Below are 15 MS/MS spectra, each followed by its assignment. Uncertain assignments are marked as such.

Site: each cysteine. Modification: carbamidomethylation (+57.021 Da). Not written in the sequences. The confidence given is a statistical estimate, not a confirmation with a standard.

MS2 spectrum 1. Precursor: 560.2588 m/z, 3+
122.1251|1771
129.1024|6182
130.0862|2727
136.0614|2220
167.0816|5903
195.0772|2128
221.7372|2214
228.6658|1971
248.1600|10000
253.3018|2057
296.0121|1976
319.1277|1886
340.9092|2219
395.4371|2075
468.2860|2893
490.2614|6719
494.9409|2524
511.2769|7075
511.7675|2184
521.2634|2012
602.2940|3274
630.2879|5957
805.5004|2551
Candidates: unknown

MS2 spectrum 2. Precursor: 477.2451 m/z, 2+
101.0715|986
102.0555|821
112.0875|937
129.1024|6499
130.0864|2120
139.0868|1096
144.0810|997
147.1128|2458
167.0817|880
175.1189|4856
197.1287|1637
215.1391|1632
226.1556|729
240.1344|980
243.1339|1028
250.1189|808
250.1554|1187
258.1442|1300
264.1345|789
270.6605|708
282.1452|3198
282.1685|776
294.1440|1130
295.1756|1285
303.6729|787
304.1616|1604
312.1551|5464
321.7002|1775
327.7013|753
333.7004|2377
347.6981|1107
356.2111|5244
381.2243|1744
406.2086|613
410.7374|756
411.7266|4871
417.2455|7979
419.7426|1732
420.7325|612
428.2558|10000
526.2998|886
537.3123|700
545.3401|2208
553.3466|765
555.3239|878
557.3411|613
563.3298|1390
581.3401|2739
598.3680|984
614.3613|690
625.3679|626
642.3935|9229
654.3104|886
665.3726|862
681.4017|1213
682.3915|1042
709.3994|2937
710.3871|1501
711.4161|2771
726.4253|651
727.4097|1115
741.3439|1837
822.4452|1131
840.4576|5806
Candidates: unidentified

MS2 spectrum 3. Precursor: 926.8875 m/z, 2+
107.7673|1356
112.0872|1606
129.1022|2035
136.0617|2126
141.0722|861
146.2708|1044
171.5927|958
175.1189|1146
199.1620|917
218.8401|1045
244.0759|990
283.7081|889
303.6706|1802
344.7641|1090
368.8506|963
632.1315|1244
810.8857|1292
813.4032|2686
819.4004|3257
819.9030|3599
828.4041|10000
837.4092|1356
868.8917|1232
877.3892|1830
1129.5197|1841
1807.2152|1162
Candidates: none found

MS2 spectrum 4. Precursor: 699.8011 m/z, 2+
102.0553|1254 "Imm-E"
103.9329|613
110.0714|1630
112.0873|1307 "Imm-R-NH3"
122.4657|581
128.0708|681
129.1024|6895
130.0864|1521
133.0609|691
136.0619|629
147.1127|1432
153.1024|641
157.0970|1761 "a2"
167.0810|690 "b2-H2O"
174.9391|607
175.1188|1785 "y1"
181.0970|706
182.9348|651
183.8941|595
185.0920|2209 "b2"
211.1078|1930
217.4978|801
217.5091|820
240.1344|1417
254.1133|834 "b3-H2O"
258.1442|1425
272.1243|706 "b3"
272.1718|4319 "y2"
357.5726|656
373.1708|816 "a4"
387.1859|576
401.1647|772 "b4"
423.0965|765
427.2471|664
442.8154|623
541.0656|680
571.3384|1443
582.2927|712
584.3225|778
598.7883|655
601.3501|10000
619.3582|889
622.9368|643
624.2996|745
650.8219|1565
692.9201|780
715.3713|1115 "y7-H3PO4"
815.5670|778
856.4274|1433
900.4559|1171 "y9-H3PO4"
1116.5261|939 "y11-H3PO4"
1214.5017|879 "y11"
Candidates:
1. SPSEGQTATTS(ph)PR (65%)
2. SPSEGQT(ph)ATTSPR (15%)
3. SPSEGQTAT(ph)TSPR (10%)
4. SPSEGQTATT(ph)SPR (5%)
Too few site-determining ions to place the modification firmly.

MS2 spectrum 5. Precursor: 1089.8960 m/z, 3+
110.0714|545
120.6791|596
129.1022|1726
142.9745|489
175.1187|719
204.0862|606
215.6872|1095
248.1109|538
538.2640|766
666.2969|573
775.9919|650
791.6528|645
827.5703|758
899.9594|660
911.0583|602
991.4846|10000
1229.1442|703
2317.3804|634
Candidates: not identified

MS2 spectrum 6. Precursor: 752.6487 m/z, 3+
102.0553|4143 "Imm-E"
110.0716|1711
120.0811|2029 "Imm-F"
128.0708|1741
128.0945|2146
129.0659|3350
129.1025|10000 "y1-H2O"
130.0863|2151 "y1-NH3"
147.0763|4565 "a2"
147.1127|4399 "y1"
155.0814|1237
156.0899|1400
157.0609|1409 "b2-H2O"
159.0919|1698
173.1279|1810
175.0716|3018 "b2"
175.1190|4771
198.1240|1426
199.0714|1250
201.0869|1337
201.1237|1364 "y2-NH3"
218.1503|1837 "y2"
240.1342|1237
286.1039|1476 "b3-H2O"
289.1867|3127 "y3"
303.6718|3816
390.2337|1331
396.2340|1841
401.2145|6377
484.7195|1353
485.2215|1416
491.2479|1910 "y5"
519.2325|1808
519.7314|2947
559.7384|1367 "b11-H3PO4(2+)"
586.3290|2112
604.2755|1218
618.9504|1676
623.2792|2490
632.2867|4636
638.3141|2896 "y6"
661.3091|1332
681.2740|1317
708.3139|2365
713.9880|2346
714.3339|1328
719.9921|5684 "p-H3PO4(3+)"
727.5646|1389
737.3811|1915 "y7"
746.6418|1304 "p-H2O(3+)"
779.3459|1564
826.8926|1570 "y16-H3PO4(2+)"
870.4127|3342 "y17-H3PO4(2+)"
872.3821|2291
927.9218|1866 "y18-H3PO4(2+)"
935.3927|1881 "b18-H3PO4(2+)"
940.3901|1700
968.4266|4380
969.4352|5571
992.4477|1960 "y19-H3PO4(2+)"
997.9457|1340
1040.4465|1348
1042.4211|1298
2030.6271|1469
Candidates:
1. SSEDSGSRKDS(ph)SSEVFSDAAK (45%)
2. SSEDSGS(ph)RKDSSSEVFSDAAK (40%)
3. SSEDSGSRKDSSS(ph)EVFSDAAK (5%)
Too few site-determining ions to place the modification firmly.

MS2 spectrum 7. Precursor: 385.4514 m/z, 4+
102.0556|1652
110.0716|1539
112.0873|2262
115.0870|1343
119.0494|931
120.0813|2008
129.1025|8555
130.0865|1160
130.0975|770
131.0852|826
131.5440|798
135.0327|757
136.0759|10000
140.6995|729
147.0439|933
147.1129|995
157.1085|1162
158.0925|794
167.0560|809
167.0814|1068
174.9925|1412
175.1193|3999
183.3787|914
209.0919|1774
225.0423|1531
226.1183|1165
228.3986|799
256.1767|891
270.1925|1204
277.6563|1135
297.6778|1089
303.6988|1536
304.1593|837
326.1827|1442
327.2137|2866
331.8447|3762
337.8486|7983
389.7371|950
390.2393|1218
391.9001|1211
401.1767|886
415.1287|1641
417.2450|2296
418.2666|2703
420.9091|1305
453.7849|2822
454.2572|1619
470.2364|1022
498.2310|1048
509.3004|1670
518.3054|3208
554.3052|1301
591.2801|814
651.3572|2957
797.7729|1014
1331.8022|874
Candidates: unidentified

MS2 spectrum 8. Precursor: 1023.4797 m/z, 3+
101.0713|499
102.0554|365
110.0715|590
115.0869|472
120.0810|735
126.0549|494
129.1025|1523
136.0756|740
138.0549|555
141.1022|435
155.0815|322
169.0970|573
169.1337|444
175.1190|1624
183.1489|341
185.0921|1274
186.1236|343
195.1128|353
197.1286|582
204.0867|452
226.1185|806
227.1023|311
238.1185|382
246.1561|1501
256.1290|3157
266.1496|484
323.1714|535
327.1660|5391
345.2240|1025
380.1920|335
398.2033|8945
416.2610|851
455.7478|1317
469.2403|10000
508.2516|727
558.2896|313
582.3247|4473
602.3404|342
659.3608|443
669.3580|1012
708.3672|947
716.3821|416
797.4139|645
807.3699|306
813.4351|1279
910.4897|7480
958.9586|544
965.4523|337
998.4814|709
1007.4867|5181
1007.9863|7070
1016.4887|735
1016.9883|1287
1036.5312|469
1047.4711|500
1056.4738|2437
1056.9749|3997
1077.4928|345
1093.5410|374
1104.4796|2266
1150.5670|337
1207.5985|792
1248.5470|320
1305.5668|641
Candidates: not identified

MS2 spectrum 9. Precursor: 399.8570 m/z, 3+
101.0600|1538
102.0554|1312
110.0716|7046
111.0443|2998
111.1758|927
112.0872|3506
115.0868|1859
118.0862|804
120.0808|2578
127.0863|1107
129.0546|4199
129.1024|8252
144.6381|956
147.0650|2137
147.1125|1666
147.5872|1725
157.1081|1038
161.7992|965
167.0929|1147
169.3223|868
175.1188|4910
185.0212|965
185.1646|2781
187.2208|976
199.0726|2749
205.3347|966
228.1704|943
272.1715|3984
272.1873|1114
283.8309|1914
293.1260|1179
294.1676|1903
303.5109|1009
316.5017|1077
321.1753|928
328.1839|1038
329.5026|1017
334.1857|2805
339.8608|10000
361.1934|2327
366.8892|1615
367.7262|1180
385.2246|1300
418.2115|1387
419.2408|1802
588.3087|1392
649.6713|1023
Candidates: unknown

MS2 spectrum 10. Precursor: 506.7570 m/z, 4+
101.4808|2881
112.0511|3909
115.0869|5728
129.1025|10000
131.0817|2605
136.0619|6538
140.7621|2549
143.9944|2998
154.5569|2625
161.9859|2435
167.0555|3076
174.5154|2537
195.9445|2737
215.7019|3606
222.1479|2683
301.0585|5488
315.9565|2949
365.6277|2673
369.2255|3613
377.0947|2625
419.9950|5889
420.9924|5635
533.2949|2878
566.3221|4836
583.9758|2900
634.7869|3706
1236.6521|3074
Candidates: unknown

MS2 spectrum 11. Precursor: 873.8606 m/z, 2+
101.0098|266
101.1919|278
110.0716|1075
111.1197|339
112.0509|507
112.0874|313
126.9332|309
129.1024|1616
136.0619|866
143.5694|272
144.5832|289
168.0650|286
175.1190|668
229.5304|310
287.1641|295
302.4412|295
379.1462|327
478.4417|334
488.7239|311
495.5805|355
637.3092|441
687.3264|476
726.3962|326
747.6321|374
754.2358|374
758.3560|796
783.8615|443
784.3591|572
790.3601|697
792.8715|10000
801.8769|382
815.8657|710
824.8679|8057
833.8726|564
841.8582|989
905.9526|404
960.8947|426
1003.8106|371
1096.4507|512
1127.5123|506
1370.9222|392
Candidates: not identified

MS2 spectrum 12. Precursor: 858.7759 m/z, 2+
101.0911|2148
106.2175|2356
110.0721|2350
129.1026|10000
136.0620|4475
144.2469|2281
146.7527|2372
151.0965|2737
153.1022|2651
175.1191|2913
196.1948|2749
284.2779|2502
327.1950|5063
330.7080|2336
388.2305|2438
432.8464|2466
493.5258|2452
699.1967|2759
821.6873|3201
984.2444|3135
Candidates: not identified

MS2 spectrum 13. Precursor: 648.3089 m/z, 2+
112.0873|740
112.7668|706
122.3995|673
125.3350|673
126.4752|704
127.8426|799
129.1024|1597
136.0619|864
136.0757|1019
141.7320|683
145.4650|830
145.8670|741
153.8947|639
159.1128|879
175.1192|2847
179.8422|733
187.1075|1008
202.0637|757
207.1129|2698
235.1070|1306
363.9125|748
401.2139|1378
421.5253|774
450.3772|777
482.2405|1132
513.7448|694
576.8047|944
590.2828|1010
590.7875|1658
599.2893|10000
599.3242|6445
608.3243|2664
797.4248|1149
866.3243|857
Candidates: no reliable match

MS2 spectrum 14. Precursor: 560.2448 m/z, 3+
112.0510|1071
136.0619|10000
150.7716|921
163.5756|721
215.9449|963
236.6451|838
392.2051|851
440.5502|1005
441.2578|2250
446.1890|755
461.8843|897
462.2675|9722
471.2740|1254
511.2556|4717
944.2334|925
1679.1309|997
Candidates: not identified

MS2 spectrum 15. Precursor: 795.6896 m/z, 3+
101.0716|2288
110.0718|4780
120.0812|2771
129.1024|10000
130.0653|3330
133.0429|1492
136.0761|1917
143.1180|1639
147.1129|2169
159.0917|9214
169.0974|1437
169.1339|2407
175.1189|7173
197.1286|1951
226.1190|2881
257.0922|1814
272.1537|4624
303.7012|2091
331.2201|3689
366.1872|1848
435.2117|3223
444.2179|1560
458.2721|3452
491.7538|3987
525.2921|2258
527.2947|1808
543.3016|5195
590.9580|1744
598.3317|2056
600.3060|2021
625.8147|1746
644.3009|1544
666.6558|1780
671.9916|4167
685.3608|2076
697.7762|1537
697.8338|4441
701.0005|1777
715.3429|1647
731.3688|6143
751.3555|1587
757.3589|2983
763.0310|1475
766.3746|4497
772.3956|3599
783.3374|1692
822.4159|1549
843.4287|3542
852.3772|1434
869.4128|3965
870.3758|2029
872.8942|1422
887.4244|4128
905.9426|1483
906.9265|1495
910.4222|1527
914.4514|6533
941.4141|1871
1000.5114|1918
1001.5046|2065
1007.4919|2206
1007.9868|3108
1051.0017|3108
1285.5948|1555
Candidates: unassigned

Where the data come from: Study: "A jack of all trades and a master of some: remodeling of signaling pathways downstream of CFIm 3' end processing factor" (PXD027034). Organism of origin: Homo sapiens. Spectra were acquired on Q Exactive HF.